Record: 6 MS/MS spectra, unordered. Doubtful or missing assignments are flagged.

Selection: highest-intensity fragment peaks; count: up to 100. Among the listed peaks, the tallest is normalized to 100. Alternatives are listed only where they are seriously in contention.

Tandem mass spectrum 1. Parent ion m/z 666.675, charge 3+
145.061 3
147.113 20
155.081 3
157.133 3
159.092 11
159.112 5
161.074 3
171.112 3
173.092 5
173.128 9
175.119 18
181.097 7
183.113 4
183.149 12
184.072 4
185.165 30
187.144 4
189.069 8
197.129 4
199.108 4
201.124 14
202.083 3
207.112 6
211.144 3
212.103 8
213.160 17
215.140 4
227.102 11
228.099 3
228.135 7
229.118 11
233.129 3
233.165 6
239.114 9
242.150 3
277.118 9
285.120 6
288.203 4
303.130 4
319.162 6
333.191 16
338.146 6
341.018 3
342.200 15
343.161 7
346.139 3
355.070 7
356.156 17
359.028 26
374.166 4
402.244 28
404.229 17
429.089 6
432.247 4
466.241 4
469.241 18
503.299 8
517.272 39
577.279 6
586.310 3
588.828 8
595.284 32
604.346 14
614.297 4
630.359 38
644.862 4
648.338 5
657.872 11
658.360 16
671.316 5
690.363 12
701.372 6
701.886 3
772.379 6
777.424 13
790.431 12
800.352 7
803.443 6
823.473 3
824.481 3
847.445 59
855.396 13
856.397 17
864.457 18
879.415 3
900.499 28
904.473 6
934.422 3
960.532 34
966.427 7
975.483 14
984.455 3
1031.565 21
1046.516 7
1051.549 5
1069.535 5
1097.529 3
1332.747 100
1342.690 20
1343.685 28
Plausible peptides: {"GRNIDDEPSLPLLEC(cam)LR via the M+1 peak": 0.90}
Fragment assignments: y7 = 900.499, y1 = 175.119, b15++ = 855.396, y5 = 690.363, b9-H2O = 966.427, b7 = 800.352, y4 = 577.279, y6 = 803.443, a10 = 1069.535, b6 = 671.316, y2 = 288.203, b9 = 984.455, b10 = 1097.529

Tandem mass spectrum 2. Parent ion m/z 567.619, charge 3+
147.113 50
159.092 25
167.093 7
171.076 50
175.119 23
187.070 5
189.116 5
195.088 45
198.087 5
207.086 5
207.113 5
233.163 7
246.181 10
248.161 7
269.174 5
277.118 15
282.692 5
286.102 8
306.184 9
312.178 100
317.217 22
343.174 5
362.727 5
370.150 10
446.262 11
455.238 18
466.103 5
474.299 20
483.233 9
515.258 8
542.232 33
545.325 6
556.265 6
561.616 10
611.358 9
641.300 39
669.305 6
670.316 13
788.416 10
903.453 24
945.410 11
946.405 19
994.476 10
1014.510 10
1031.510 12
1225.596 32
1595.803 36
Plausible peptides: {"QSFIGHQN(deam)GWVEAVK": 0.98}
Fragment assignments: y1 = 147.113, y11 = 1225.596, imm. W = 159.092, y8 = 903.453, y3 = 317.217, int. FIGH = 455.238, y9 = 1031.510, y4 = 446.262, y2 = 246.181, y7 = 788.416, prec-H2O+++ = 561.616, b5-H2O = 515.258, y5 = 545.325, b2-H2O = 198.087, int. GWV = 343.174

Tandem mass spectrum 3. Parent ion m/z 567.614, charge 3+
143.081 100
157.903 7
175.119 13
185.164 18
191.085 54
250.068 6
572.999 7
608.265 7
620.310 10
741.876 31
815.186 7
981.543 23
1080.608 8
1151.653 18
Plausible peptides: {"SMDSEAVAELH(cam)SVLR": 0.35}
Fragment assignments: a2 = 191.085, y13++ = 741.876, y8 = 981.543, y10 = 1151.653, y1 = 175.119, y9 = 1080.608

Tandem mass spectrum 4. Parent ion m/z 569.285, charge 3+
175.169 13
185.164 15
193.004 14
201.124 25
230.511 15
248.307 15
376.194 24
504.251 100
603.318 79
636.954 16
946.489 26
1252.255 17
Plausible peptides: {"EVTQNWTELVQSNR via the M+2 peak": 0.90}
Fragment assignments: y4 = 504.251, y5 = 603.318, y8 = 946.489, a2 = 201.124, y3 = 376.194

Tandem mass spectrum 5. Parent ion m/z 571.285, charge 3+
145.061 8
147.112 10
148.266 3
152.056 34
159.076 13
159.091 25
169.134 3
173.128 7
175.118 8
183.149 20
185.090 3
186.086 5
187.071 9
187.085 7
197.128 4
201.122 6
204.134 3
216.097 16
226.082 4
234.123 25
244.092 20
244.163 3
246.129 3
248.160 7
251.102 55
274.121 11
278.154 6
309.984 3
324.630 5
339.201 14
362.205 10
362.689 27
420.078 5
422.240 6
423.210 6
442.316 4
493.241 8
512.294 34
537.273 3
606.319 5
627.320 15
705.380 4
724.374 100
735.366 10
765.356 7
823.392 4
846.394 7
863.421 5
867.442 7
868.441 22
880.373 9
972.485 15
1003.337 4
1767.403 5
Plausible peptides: {"NEGTPIQTFPN(deam)SLHR": 0.90}
Fragment assignments: y6 = 724.374, y4 = 512.294, y6++ = 362.689, b2 = 244.092, a2 = 216.097, y8 = 972.485, y5 = 627.320, int. PIQ = 339.201, y1 = 175.118, b2-H2O = 226.082, b8-H2O = 823.392

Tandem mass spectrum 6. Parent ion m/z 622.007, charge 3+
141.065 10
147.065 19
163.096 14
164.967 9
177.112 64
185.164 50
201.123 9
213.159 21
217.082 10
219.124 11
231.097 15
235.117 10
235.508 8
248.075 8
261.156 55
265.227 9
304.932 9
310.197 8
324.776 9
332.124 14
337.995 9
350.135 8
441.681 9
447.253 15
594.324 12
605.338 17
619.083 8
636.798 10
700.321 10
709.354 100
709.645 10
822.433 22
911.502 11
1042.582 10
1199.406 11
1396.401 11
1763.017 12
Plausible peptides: {"VLDTKN(deam)GISLIDFSVNK": 0.90}
Fragment assignments: y6 = 709.354, y2 = 261.156, a2 = 185.164, y7 = 822.433, b2 = 213.159, y4 = 447.253, int. DFS-H2O = 332.124, y5 = 594.324, b10 = 1042.582, int. DT = 217.082, int. IS = 201.123, int. DFS = 350.135

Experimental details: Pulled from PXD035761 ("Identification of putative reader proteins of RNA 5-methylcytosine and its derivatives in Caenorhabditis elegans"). The sample originates from Caenorhabditis elegans. Proteins were proteolysed with trypsin. Source instrument: Q Exactive. The peak lists were processed by MaxQuant, which moves fragments of known charge to their 1+ m/z.